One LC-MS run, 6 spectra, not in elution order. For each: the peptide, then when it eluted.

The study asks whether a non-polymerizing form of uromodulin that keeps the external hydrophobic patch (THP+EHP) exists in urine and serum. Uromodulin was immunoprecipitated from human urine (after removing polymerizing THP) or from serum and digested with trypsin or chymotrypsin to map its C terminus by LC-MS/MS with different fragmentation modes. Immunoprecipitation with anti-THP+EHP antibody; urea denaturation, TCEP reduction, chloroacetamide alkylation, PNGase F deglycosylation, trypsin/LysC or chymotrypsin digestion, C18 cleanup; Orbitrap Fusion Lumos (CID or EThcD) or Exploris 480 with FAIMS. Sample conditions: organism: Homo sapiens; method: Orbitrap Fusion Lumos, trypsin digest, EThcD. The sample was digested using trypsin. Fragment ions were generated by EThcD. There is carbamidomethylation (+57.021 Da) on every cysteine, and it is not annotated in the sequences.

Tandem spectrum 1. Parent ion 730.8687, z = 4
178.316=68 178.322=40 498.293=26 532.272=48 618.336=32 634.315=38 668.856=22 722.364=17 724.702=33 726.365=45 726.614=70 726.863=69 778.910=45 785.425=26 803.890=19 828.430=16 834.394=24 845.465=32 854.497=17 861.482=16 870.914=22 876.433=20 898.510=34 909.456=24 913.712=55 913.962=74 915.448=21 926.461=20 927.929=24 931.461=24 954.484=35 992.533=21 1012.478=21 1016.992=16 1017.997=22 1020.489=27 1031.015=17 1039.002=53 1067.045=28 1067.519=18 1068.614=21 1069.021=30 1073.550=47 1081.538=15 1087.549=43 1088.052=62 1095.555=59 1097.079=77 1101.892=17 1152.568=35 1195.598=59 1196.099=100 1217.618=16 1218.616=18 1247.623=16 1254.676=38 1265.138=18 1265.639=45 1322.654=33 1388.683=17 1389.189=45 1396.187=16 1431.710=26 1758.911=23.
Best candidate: QDALSRPLIGEGMPCWTFGLGKPDFK, firm, 99%
Annotated peaks:
mz,ion
861.482,y(8)
870.914,y(15)(2+)
1020.489,y(18)(2+)
931.461,y(25)(3+)
618.336,z(5)
845.465,z(8)
992.533,z(9)
834.394,z(14)(2+)
1012.478,z(18)(2+)
1069.021,z(19)(2+)
1195.598,z(21)(2+)
1388.683,z(25)(2+)
876.433,b(24)(3+)
532.272,c(5)
785.425,c(7)
898.510,c(8)
1068.614,c(10)
1254.676,c(12)
1039.002,c(18)(2+)
1067.519,c(19)(2+)
1152.568,c(21)(2+)
1265.138,c(23)(2+)
1322.654,c(24)(2+)
1396.187,c(25)(2+)
1247.623,b(23)-18(2+)
726.365,precursor-18(4+)
726.614,precursor-17(4+)
726.863,precursor-17(4+) 13C
1196.099,z(21)(2+) 13C
1265.639,c(23)(2+) 13C
1389.189,z(25)(2+) 13C
RT: 132.4 min

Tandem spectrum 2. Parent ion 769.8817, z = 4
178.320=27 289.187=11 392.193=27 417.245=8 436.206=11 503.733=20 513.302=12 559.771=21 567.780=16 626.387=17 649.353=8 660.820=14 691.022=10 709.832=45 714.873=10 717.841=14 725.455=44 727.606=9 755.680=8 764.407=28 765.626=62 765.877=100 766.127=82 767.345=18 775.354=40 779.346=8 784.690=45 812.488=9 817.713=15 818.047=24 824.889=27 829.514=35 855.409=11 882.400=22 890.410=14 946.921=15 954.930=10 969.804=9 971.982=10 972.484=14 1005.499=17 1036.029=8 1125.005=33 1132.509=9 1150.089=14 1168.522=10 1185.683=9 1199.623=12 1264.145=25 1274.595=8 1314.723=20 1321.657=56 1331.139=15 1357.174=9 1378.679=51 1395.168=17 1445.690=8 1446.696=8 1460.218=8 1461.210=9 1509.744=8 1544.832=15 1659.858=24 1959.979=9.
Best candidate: AVTQLLVSDLQEMVDNWKPNVEDNYR, firm, 99%
Annotated peaks:
mz,ion
503.733,y(8)(2+)
567.780,y(9)(2+)
660.820,y(10)(2+)
717.841,y(11)(2+)
775.354,y(12)(2+)
824.889,y(13)(2+)
890.410,y(14)(2+)
954.930,y(15)(2+)
755.680,y(18)(3+)
784.690,y(19)(3+)
817.713,y(20)(3+)
855.409,y(21)(3+)
436.206,z(3)
779.346,z(6)
559.771,z(9)(2+)
709.832,z(11)(2+)
767.345,z(12)(2+)
882.400,z(14)(2+)
946.921,z(15)(2+)
1125.005,z(18)(2+)
1168.522,z(19)(2+)
1274.595,z(21)(2+)
1331.139,z(22)(2+)
1395.168,z(23)(2+)
1445.690,z(24)(2+)
513.302,b(5)
626.387,b(6)
725.455,b(7)
812.488,b(8)
1036.029,b(18)(2+)
289.187,c(3)
417.245,c(4)
829.514,c(8)
1185.683,c(11)
1314.723,c(12)
1544.832,c(14)
1659.858,c(15)
1959.979,c(17)
1150.089,c(20)(2+)
1199.623,c(21)(2+)
1264.145,c(22)(2+)
1321.657,c(23)(2+)
1378.679,c(24)(2+)
1460.218,c(25)(2+)
765.626,precursor-17(4+)
765.877,precursor-17(4+) 13C
766.127,precursor-17(4+) 13C2
818.047,y(20)(3+) 13C
RT: 165.2 min

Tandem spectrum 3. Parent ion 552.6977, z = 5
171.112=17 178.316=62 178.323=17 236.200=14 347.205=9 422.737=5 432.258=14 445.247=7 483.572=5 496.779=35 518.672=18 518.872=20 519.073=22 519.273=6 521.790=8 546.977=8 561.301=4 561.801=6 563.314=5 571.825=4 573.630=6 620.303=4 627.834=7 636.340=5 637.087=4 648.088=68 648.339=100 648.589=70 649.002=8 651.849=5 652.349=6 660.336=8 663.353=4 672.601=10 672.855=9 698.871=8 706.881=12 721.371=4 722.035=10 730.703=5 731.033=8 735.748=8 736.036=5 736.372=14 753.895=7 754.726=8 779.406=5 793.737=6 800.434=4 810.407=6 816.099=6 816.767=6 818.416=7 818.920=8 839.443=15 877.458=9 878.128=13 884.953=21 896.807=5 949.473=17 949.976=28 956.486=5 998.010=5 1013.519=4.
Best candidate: GIPVDVHKEEGVSAAEVIM(+15.99)TVLHAGGK, good, 90%
Annotated peaks:
mz,ion
521.790,y(10)(2+)
706.881,y(14)(2+)
518.672,y(25)(5+)
563.314,z(11)(2+)
627.834,z(12)(2+)
663.353,z(13)(2+)
698.871,z(14)(2+)
884.953,z(18)(2+)
949.473,z(19)(2+)
1013.519,z(20)(2+)
754.726,z(22)(3+)
171.112,b(2)
432.258,c(8)(2+)
496.779,c(9)(2+)
561.301,c(10)(2+)
753.895,c(15)(2+)
818.416,c(16)(2+)
998.010,c(19)(2+)
839.443,c(24)(3+)
877.458,c(26)(3+)
518.872,y(25)(5+) 13C
519.073,y(25)(5+) 13C2
519.273,y(25)(5+) 13C3
818.920,c(16)(2+) 13C
949.976,z(19)(2+) 13C
RT: 119.3 min

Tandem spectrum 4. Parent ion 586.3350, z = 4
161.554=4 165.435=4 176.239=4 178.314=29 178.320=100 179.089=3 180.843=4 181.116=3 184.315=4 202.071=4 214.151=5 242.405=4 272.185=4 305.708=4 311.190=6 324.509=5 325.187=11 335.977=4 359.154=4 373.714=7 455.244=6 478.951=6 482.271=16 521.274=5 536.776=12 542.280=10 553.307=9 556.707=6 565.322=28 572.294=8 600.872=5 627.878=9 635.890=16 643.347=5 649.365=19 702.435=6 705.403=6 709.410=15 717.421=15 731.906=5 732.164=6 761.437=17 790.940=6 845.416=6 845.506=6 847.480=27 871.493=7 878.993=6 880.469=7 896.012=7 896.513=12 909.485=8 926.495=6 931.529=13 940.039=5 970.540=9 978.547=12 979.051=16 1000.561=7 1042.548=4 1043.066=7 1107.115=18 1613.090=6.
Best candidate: DLVHAIPYYAIQAGLLTVEKK, firm, 99%
Annotated peaks:
mz,ion
635.890,y(12)(2+)
717.421,y(13)(2+)
847.480,y(15)(2+)
565.322,y(15)(3+)
705.403,y(19)(3+)
627.878,z(12)(2+)
709.410,z(13)(2+)
790.940,z(14)(2+)
896.012,z(16)(2+)
931.529,z(17)(2+)
649.365,b(6)
325.187,b(6)(2+)
373.714,b(7)(2+)
909.485,b(8)
455.244,b(8)(2+)
536.776,b(9)(2+)
572.294,b(10)(2+)
482.271,c(4)
553.307,c(5)
978.547,c(18)(2+)
1043.066,c(19)(2+)
1107.115,c(20)(2+)
702.435,z(6)+1
896.513,z(16)(2+) 13C
979.051,c(18)(2+) 13C
RT: 151.0 min

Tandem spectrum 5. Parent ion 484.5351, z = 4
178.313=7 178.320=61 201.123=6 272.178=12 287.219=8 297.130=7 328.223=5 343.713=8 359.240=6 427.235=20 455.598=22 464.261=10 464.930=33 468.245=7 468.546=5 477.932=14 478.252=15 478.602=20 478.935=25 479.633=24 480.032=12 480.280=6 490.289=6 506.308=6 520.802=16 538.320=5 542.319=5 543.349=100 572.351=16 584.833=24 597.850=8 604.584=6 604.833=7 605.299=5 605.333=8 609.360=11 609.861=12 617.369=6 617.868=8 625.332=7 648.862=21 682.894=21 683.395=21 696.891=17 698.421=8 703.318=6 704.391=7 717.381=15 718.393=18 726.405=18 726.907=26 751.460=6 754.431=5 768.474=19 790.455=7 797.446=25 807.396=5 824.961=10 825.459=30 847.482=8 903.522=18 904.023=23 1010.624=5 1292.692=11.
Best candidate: IRTPSFAHLQQIPSVIK, firm, 99%
Annotated peaks:
mz,ion
543.349,y(5)
272.178,y(5)(2+)
617.369,y(11)(2+)
768.474,z(7)
609.360,z(11)(2+)
682.894,z(12)(2+)
455.598,z(12)(3+)
726.405,z(13)(2+)
825.459,z(15)(2+)
427.235,b(11)(3+)
696.891,b(12)(2+)
464.930,b(12)(3+)
287.219,c(2)
572.351,c(5)
790.455,c(7)
464.261,c(8)(2+)
520.802,c(9)(2+)
584.833,c(10)(2+)
648.862,c(11)(2+)
797.446,c(14)(2+)
903.522,c(16)(2+)
824.961,y(15)-17(2+)
1010.624,z(9)+1
480.032,precursor-18(4+)
480.280,precursor-17(4+)
609.861,z(11)(2+) 13C
617.868,y(11)(2+) 13C
683.395,z(12)(2+) 13C
726.907,z(13)(2+) 13C
904.023,c(16)(2+) 13C
RT: 82.2 min

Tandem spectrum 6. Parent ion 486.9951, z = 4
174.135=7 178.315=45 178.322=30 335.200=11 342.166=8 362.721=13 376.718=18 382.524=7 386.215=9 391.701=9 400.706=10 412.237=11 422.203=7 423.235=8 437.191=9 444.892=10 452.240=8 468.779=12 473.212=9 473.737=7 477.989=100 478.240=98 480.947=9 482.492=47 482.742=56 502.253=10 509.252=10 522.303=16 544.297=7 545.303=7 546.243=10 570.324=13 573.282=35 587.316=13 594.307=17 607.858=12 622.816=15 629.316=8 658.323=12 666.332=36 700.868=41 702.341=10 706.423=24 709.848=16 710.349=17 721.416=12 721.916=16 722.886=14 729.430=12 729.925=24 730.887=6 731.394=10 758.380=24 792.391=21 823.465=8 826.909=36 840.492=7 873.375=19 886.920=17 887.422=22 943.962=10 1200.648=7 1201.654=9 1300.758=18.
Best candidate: RWPSSSVQDLLNDHKY, firm, 99%
Annotated peaks:
mz,ion
509.252,y(8)(2+)
573.282,y(9)(2+)
382.524,y(9)(3+)
622.816,y(10)(2+)
666.332,y(11)(2+)
709.848,y(12)(2+)
546.243,z(4)
658.323,z(11)(2+)
886.920,z(15)(2+)
400.706,b(7)(2+)
174.135,c(1)
544.297,c(4)
700.868,c(12)(2+)
758.380,c(13)(2+)
826.909,c(14)(2+)
594.307,c(15)(3+)
342.166,b(6)-18(2+)
391.701,b(7)-18(2+)
482.492,precursor-18(4+)
482.742,precursor-17(4+)
710.349,y(12)(2+) 13C
887.422,z(15)(2+) 13C
RT: 78.7 min